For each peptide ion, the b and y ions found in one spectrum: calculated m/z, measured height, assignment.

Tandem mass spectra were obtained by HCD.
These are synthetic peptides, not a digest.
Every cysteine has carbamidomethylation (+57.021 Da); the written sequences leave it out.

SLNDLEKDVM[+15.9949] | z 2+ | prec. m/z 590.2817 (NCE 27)
166.053,0.660 <y1>
201.123,0.480 <b2>
265.122,0.080 <y2>
315.166,0.110 <b3>
380.149,0.030 <y3>
430.193,0.190 <b4>
458.225,0.060 <b8^2+>
490.224,0.150 <y8^2+>
508.244,0.290 <y4>
543.277,0.070 <b5>
546.766,0.040 <y9^2+>
637.286,0.550 <y5>
672.320,0.030 <b6>
750.370,0.420 <y6>
865.397,0.410 <y7>
915.442,0.220 <b8>
979.440,1.000 <y8>
1014.510,0.400 <b9>

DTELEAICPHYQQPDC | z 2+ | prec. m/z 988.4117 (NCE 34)
179.048,0.640 <y1>
217.082,0.180 <b2>
294.075,0.370 <y2>
346.124,0.540 <b3>
391.128,1.000 <y3>
459.209,0.190 <b4>
588.251,0.130 <b5>
659.288,0.240 <b6>
772.372,0.060 <b7>
947.368,0.150 <y7>
1044.420,0.170 <y8>
1166.515,0.040 <b10>
1204.451,0.110 <y9>
1317.535,0.050 <y10>
1388.572,0.060 <y11>

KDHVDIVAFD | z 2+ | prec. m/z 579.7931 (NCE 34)
134.045,0.250 <y1>
244.129,0.060 <b2>
281.113,1.000 <y2>
298.145,0.060 <b5^2+>
354.687,0.120 <b6^2+>
381.188,0.050 <b3>
404.222,0.230 <b7^2+>
439.740,0.210 <b8^2+>
480.257,0.100 <b4>
513.274,0.030 <b9^2+>
595.283,0.200 <b5>
679.330,0.030 <y6>
708.367,0.330 <b6>
807.436,0.270 <b7>
878.473,0.530 <b8>
1025.542,0.020 <b9>

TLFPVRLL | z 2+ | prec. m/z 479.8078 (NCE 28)
215.139,0.500 <b2>
299.208,0.260 <y5^2+>
362.207,0.050 <b3>
372.742,0.260 <y6^2+>
401.287,0.010 <y3>
500.355,0.060 <y4>
597.408,1.000 <y5>
744.477,0.780 <y6>

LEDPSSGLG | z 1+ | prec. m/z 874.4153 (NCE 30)
189.123,0.050 <y2>
243.134,0.080 <b2>
333.177,0.100 <y4>
358.161,0.330 <b3>
420.209,0.030 <y5>
455.214,0.060 <b4>
517.262,1.000 <y6>
542.246,0.080 <b5>
629.278,0.130 <b6>
632.289,0.210 <y7>
686.299,0.320 <b7>
799.383,0.330 <b8>

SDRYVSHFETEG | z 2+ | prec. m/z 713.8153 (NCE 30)
205.082,0.030 <y2>
306.130,0.110 <y3>
359.167,0.030 <b3>
360.153,0.030 <y6^2+>
423.199,0.520 <b7^2+>
496.733,0.370 <b8^2+>
522.231,0.040 <b4>
561.254,1.000 <b9^2+>
582.241,0.030 <y5>
611.778,0.380 <b10^2+>
612.786,0.060 <y10^2+>
621.299,0.170 <b5>
676.299,0.370 <b11^2+>
708.331,0.150 <b6>
719.299,0.050 <y6>
806.332,0.050 <y7>
845.390,0.460 <b7>
992.458,0.140 <b8>
1121.501,0.120 <b9>

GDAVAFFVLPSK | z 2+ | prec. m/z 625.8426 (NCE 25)
147.113,0.020 <y1>
173.056,0.040 <b2>
234.145,0.030 <y2>
244.093,0.550 <b3>
331.198,0.640 <y3>
343.161,0.240 <b4>
414.198,0.170 <b5>
419.247,0.020 <y7^2+>
444.282,0.300 <y4>
504.300,0.020 <y9^2+>
543.350,0.130 <y5>
561.267,0.080 <b6>
690.419,0.330 <y6>
708.335,0.060 <b7>
807.404,0.070 <b8>
837.487,0.610 <y7>
908.524,1.000 <y8>
920.488,0.060 <b9>
1007.592,0.110 <y9>
1078.630,0.030 <y10>

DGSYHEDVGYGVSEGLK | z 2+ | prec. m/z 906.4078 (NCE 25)
147.113,0.210 <y1>
317.218,0.180 <y3>
446.261,0.110 <y4>
533.293,0.180 <y5>
560.210,0.310 <b5>
689.253,0.310 <b6>
689.383,0.250 <y7>
695.336,0.700 <y13^2+>
776.868,0.230 <y14^2+>
804.279,0.340 <b7>
848.894,1.000 <y16^2+>
903.348,0.310 <b8>
909.468,0.640 <y9>
960.369,0.120 <b9>
1008.536,0.250 <y10>
1123.433,0.170 <b10>
1123.563,0.160 <y11>
1252.606,0.380 <y12>
1279.523,0.170 <b12>
1389.664,0.120 <y13>

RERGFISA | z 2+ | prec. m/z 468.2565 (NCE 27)
177.087,1.000 <y2>
250.140,0.110 <b4^2+>
286.151,0.320 <b2>
290.171,0.070 <y3>
323.675,0.170 <b5^2+>
380.217,0.440 <b6^2+>
423.733,0.750 <b7^2+>
437.239,0.020 <y4>
442.252,0.130 <b3>
650.362,0.270 <y6>
759.426,0.030 <b6>
779.405,0.110 <y7>

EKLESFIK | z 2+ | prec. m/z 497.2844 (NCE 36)
147.113,0.760 <y1>
258.145,0.090 <b2>
260.197,0.450 <y2>
371.229,0.160 <b3>
407.265,0.170 <y3>
432.763,0.110 <y7^2+>
494.297,0.560 <y4>
587.304,0.070 <b5>
623.340,0.560 <y5>
734.372,0.040 <b6>
736.424,1.000 <y6>
864.519,0.030 <y7>

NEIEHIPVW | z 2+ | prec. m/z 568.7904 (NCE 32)
205.097,0.990 <y1>
244.093,0.340 <b2>
304.166,0.140 <y2>
312.143,0.020 <b5^2+>
357.177,0.100 <b3>
368.685,0.060 <b6^2+>
401.218,0.270 <y3>
417.211,0.050 <b7^2+>
486.219,0.080 <b4>
514.302,0.040 <y4>
623.278,0.720 <b5>
651.361,0.020 <y5>
736.362,1.000 <b6>
780.404,0.030 <y6>
833.415,0.120 <b7>
893.488,0.050 <y7>
932.484,0.250 <b8>

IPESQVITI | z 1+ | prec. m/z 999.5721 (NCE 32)
211.144,0.110 <b2>
233.150,0.060 <y2>
340.187,0.180 <b3>
427.219,0.120 <b4>
555.277,0.520 <b5>
654.346,1.000 <b6>
767.430,0.190 <b7>
868.477,0.070 <b8>